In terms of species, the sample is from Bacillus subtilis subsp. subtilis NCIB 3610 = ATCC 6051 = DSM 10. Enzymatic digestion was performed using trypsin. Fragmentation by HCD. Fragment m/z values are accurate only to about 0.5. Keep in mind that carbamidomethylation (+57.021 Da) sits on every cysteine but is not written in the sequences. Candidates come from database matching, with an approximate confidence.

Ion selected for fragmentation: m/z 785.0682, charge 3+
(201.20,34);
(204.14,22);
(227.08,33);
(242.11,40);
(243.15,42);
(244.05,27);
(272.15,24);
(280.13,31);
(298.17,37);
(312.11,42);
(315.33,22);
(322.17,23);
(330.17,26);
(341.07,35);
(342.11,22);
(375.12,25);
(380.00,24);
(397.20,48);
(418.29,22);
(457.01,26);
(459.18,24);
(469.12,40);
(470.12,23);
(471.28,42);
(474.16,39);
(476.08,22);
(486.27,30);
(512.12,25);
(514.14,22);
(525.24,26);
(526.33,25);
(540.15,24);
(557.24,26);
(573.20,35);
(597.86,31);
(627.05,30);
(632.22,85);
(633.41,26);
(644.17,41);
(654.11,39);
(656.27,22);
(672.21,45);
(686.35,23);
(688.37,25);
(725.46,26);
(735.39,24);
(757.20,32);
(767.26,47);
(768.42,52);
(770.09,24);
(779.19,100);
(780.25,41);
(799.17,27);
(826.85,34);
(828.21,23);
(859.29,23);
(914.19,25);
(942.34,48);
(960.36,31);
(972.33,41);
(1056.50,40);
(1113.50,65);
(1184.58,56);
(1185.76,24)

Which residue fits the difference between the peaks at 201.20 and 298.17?
Taking the difference yields 96.97, in agreement with proline (P), residue mass 97.05.

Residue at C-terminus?
R, arginine.

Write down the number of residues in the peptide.
Residue count: 20.

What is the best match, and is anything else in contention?
SLPTVVKEDTVAGNYFYFFR (0.98)

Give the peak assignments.
201.20 [b2], 280.13 [b3-H2O], 298.17 [b3], 322.17 [y2], 469.12 [y3], 557.24 [y8²⁺], 632.22 [y4], 633.41 [y4 13C], 686.35 [y17³⁺], 725.46 [b7], 942.34 [y6], 1056.50 [y7], 1113.50 [y8], 1184.58 [y9], 1185.76 [y9 13C]

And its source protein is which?
UPF0354 protein YtpQ (ytpQ, O34496), residues 158 to 177.

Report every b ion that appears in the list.
b2, b3 and b7.

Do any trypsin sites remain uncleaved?
Yes, 1: after K7.